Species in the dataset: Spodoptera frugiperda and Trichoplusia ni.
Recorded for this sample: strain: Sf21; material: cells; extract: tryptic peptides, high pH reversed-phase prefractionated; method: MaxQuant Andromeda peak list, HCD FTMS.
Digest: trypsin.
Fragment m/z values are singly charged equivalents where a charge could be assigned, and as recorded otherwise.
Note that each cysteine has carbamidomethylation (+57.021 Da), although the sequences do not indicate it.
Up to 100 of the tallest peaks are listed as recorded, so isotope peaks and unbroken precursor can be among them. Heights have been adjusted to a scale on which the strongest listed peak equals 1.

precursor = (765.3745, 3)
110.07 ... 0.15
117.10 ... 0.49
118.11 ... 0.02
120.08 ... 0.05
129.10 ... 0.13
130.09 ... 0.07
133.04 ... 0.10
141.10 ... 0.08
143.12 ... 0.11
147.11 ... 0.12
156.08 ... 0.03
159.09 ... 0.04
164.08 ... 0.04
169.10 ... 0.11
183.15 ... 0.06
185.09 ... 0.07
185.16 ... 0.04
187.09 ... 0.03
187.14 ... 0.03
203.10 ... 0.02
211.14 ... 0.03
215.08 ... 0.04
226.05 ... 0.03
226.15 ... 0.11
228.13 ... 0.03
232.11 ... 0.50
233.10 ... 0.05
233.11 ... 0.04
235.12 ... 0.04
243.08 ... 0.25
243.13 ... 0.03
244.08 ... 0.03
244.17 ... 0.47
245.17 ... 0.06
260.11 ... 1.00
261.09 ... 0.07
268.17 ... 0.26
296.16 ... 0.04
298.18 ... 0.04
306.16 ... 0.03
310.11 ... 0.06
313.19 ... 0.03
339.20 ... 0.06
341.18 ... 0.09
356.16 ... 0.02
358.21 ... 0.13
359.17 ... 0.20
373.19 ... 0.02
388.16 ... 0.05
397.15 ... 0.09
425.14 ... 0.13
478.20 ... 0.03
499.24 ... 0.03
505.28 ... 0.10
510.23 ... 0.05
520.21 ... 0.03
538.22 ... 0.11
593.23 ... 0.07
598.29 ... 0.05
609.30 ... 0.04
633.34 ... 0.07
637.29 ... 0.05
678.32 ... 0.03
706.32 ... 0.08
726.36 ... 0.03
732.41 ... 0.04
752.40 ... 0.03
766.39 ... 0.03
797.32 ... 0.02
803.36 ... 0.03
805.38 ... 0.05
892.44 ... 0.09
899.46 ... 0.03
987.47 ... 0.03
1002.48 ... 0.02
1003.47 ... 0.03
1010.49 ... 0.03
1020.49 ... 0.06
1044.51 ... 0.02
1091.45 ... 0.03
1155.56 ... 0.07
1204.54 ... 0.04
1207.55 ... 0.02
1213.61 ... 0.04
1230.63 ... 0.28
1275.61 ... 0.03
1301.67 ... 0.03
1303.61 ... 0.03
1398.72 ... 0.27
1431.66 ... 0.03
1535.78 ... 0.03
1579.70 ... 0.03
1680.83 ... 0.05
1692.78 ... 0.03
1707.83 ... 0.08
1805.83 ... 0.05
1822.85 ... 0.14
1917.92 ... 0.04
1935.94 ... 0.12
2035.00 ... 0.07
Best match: VCVLN(deam)GDHPAPIQCVQFNPK
P(correct): 0.98
Competing matches: none
PTMs: deamidation on N5; Molecular formula: C100H156N28O30S2; Monoisotopic mass: 2293.0984 Da; Intensity explained: 63%; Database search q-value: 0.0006; Neutral mass: 2293.102 Da; Order not fixed by the main ion series: V1-C2, G6-D7, P11-I12
Marked peaks: y1+ 147.11, y2+ 244.17, y3+ 358.21, y4+ 505.28, y5+ 633.34, y6+ 732.41, y7+ 892.44, y8+ 1020.49, y10+ 1230.63, y11+ 1301.67, y12+ 1398.72, y13+ 1535.78, y15+ 1707.83, y16+ 1822.85, y17+ 1935.94, y18+ 2035.00, b2+ 260.11, b3+ 359.17, y1-H2O+ 129.10, y1-NH3+ 130.09, y2-H2O+ 226.15, y3-NH3+ 341.18, y8-NH3+ 1003.47, y10-NH3+ 1213.61, y16-NH3+ 1805.83, y17-H2O+ 1917.92, a2+ 232.11, int. PA-CO 141.10, int. PA 169.10, int. PI-CO 183.15, int. PI 211.14, int. VQ 228.13, int. HP 235.12, int. HPA 306.16, int. GDH 310.11, int. PIQ 339.20, int. CVL 373.19, int. QCV 388.16, int. N(deam)GDH 425.14, int. PIQCVQ 726.36, imm H 110.07, imm F 120.08, imm C(cam) 133.04, a2+ M+1 233.11, y2+ M+1 245.17